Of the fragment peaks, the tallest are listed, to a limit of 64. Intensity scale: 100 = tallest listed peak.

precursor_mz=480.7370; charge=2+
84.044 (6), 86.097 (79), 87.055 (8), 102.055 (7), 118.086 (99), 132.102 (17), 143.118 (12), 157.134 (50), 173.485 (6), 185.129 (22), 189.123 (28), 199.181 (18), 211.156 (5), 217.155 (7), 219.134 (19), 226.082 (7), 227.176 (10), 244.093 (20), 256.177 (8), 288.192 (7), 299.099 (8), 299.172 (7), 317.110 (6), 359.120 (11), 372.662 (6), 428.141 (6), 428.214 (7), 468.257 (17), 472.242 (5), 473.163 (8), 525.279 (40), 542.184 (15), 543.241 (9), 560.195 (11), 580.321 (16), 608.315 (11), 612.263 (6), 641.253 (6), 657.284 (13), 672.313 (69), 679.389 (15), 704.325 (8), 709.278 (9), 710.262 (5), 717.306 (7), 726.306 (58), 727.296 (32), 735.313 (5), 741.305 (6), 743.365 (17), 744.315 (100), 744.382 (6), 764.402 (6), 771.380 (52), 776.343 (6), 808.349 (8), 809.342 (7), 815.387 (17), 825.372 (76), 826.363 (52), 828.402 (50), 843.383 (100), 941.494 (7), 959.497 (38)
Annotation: 118.086 -> y1 +V | 217.155 -> y2 +V | 776.343 -> y7 | 185.129 -> b2 +AI | 299.172 -> b3 +N | 428.214 -> b4 +E | 543.241 -> b5 +D | 657.284 -> b6 +N | 744.315 -> b7 +S | 843.383 -> b8 +V | 726.306 -> b7-H2O | 727.296 -> b7-NH3 | 825.372 -> b8-H2O | 826.363 -> b8-NH3 | 157.134 -> a2 | 815.387 -> a8 | 226.082 -> internal NE-H2O | 244.093 -> internal NE | 299.099 -> internal DNS-H2O | 317.110 -> internal DNS | 359.120 -> internal NED | 473.163 -> internal NEDN | 84.044 -> E-H2O immonium | 86.097 -> L/I immonium | 87.055 -> N immonium | 102.055 -> E immonium
Match: AINEDNSVV
Probability correct: 99%
Alternative assignments: n/a
Mods: none | Calculated monoisotopic mass: 959.4560 Da | Mass error: +3.6 ppm | Matched intensity: 58% | Bonds covered: 7 of 8 | Neutral mass: 959.459 Da | Residues whose order the peaks leave open: A1-I2
Apparently also in the isolation window: RVPDGM(+15.99)VGL, charge 2, m/z 480.25; its peaks: 132.102 -> y1 | 189.123 -> y2 | 256.177 -> b2 | 288.192 -> y3 | 468.257 -> b4 | 525.279 -> b5 | 672.313 -> b6 | 704.325 -> y7 | 771.380 -> b7 | 828.402 -> b8

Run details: organism=Homo sapiens. Experimental condition: run type: fraction series; strain: SK-N-MC expressing HLA-A*02:01; material: cells; health: Ewing sarcoma; treatment: untreated; extract: HLA class I peptides (bb7.2 immunoprecipitation); fraction: 1. The peptides went into the measurement without being digested by a protease. Measured on Orbitrap Fusion.